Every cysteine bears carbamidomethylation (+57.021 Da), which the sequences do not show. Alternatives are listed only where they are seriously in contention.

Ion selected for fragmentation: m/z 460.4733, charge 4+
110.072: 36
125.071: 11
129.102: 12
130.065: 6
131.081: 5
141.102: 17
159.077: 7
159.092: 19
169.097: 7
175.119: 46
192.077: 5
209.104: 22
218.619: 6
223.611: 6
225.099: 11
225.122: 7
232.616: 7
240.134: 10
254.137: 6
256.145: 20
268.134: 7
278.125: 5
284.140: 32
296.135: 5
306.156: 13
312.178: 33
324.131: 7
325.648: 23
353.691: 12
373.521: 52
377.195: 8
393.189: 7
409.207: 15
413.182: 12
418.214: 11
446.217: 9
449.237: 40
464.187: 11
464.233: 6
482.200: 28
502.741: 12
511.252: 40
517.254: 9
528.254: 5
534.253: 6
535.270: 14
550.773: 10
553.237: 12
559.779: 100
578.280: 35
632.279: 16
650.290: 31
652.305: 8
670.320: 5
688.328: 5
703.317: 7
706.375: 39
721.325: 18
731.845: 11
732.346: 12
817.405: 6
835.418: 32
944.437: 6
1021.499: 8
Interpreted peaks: 175.119 (y1) | 312.178 (y2) | 449.237 (y3) | 225.122 (y3 2+) | 578.280 (y4) | 706.375 (y5) | 353.691 (y5 2+) | 835.418 (y6) | 418.214 (y6 2+) | 1021.499 (y7) | 511.252 (y7 2+) | 559.779 (y8 2+) | 373.521 (y8 3+) | 688.328 (y11 2+) | 731.845 (y12 2+) | 169.097 (b2) | 240.134 (b3) | 377.195 (b4) | 232.616 (b5 2+) | 268.134 (b6 2+) | 721.325 (b8) | 817.405 (y6-H2O) | 409.207 (y6-H2O 2+) | 550.773 (y8-H2O 2+) | 446.217 (b5-H2O) | 223.611 (b5-H2O 2+) | 517.254 (b6-H2O) | 703.317 (b8-H2O) | 141.102 (a2) | 131.081 (int. SA-CO) | 159.077 (int. SA) | 209.104 (int. AH) | 225.099 (int. HS) | 256.145 (int. PW-CO) | 278.125 (int. AHS-H2O) | 284.140 (int. PW) | 296.135 (int. AHS) | 306.156 (int. PAH) | 393.189 (int. PAHS) | 413.182 (int. PWE) | 670.320 (int. PWEKE) | 110.072 (immonium H) | 159.092 (immonium W) | 732.346 (y12 2+ isotope)
Peptide call: APAHSAADPWEKEHHR
Estimated probability: 95%
Elemental formula: C80H115N27O24 | Theoretical neutral mass: 1837.8608 Da | Precursor mass error: +1.8 ppm | Explained intensity: 78% | Protein: Protein PIMREG (PIMREG, Q9BSJ6) | Location: 147-162

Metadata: The sample material stems from Homo sapiens. Precursor fragmentation: HCD.